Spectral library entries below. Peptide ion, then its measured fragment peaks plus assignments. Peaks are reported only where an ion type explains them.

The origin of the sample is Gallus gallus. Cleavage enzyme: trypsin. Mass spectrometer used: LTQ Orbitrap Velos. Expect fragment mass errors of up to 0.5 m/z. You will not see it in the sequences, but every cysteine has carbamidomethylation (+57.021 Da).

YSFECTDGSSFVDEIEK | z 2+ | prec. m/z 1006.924
[518.38, 16] y4
[633.33, 31] y5
[732.36, 32] y6
[873.17, 17] y15-18^2+
[879.44, 31] y7
[881.91, 29] y15^2+
[942.51, 36] b8-18
[966.57, 63] y8
[967.67, 18] y8 isotope
[1110.56, 100] y10
[1225.78, 60] y11
[1226.69, 16] y11 isotope
[1326.92, 40] y12
[1327.96, 19] y12 isotope
[1486.75, 44] y13
[1487.94, 38] y13 isotope
Probability correct: 0.99